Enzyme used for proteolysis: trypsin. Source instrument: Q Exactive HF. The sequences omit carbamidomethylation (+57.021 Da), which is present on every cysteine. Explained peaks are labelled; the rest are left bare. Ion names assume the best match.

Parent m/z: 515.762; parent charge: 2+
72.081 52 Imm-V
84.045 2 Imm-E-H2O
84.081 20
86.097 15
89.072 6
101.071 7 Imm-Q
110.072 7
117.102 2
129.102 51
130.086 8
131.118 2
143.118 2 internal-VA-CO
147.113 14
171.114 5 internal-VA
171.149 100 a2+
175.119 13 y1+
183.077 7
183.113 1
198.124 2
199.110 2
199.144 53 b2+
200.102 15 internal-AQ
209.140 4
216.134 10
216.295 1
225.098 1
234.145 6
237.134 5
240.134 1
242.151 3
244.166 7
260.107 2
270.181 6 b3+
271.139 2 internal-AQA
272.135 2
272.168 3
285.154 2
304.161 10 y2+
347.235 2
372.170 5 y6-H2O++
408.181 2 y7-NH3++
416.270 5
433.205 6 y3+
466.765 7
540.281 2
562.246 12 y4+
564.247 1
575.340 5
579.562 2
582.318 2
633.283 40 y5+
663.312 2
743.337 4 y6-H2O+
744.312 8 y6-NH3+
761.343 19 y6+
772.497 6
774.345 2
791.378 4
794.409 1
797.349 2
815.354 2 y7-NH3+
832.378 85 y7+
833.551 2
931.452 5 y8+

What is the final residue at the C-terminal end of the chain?
R, that is, arginine.

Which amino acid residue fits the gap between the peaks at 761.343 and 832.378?
That is a gap of 71.035, so it matches alanine (A) (residue mass 71.037).

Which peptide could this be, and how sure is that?
VVAQAEEER
Reliability: high, 99%

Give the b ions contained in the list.
b2 and b3.

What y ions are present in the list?
y1, y2, y3, y4, y5, y6, y7 and y8.

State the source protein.
non-specific serine/threonine protein kinase (A0A7M7QLY2), residues 539 to 547 (not unique: other genes encoding it, 7).

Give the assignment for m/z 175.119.
The annotation at m/z 175.119 is y1+, which stands for the last residue (R), charge 1+.